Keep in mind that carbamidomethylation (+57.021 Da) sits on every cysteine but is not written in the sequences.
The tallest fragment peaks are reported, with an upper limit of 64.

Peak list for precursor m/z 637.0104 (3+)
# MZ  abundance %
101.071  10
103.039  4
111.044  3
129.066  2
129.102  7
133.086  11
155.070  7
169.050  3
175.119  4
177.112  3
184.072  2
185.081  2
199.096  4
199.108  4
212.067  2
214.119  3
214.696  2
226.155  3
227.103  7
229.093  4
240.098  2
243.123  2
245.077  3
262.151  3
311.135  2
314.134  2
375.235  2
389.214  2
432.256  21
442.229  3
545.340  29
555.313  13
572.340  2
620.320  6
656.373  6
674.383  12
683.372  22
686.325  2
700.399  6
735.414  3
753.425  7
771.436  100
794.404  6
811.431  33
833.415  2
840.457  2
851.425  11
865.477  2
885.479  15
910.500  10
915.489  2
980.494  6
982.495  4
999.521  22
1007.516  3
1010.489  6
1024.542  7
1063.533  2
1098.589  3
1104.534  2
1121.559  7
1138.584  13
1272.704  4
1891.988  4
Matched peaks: 101.071 -> imm. Q, 175.119 -> y1, 199.108 -> internal PE-CO, 214.119 -> internal VN, 226.155 -> b2, 227.103 -> internal PE, 229.093 -> internal NN, 262.151 -> y2, 314.134 -> internal PSE, 375.235 -> y3, 432.256 -> y4, 442.229 -> b4, 545.340 -> y5, 555.313 -> b5, 656.373 -> y6-H2O, 674.383 -> y6, 683.372 -> b6, 753.425 -> y7-H2O, 771.436 -> y7, 794.404 -> b7-NH3, 811.431 -> b7, 885.479 -> y8, 910.500 -> b8, 982.495 -> y9-NH3, 999.521 -> y9, 1007.516 -> b9-NH3, 1024.542 -> b9, 1098.589 -> y10, 1121.559 -> b10-NH3, 1138.584 -> b10
Best hit: KPSEIQQVNNPELGLSR
Match probability: 0.99
Competing matches: n/a
Modified residues: none
Elemental formula: C81H137N25O28
Theoretical neutral mass: 1908.0065 Da
Mass error: +1.5 ppm
Share of listed intensity explained: 75%
Backbone bonds with an ion: 14 of 16
Protein: Palladin (PALLD, Q8WX93)
Position in protein: 580-596
Taxon: Homo sapiens
Neutral mass: 1908.009 Da

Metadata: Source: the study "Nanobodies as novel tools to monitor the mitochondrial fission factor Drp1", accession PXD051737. This one is from Homo sapiens. The sample: strain: U2OS; material: cell lysate pull-down (bound fraction); extract: nanotrap immunoprecipitation. Enzyme: trypsin. Recorded on Q Exactive HF. Processing: isotope clusters collapsed and converted to charge 1; other peaks left as measured.